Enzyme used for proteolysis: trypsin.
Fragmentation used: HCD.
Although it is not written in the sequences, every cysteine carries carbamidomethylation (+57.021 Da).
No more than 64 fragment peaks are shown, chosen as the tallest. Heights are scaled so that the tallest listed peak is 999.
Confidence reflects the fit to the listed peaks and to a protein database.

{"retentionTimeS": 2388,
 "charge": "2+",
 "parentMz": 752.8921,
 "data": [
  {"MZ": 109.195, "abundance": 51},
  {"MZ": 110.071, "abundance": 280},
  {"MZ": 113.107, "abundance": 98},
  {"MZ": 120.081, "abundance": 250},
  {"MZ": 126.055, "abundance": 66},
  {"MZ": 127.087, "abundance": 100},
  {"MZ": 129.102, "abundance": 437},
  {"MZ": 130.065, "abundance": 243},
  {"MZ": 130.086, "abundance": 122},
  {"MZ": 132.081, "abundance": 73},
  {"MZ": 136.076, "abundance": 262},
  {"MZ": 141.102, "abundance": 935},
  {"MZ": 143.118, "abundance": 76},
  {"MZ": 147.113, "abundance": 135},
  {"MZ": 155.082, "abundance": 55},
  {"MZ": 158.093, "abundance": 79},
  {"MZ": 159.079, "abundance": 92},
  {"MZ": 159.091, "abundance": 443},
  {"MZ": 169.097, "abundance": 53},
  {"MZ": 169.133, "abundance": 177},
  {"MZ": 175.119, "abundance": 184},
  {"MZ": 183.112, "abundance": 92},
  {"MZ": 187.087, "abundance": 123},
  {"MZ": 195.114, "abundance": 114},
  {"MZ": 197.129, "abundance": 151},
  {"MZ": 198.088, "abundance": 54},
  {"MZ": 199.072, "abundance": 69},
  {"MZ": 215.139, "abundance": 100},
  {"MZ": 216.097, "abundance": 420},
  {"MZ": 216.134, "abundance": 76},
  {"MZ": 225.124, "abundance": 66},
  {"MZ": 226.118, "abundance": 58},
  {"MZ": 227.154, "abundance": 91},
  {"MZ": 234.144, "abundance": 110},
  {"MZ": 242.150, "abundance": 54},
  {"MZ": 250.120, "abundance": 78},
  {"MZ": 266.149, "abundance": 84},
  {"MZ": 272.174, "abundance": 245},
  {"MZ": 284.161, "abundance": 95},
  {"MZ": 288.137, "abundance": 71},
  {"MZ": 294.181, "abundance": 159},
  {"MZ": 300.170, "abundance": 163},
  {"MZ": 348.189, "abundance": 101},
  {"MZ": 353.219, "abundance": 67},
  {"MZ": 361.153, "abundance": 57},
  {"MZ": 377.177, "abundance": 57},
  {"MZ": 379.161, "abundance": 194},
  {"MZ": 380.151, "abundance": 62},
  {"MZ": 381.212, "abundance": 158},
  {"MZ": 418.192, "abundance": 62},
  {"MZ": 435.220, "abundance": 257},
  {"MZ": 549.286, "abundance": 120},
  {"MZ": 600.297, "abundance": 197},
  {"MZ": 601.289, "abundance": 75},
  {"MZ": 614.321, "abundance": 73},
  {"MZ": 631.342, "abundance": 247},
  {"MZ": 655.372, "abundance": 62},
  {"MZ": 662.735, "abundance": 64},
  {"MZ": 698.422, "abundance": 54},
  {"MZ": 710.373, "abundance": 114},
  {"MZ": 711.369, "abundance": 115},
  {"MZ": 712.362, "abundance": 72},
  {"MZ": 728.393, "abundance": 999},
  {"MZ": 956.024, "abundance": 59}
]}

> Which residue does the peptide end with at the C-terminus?
Lysine, K.

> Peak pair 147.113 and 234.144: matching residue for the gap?
Taking the difference yields 87.031, in agreement with serine (S), residue mass 87.032.

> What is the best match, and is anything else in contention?
IWTNYVPPVSNSK
Reliability: 99%

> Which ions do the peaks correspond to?
129.102 y1-18, 130.086 y1-17, 136.076 immonium Y, 147.113 y1, 159.091 immonium W, 216.134 y2-18, 234.144 y2, 266.149 int(PVS-18), 272.174 a2, 284.161 int(PVS), 294.181 int(VPP), 300.170 b2, 348.189 y3, 361.153 int(TNY-18), 379.161 int(TNY), 381.212 int(PPVS), 418.192 y4-17, 435.220 y4, 614.321 y6-17, 631.342 y6, 711.369 y7-17, 728.393 y7

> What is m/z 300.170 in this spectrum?
m/z 300.170 is b2: the first 2 residues (IW), charge 1+.

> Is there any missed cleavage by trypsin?
No, none.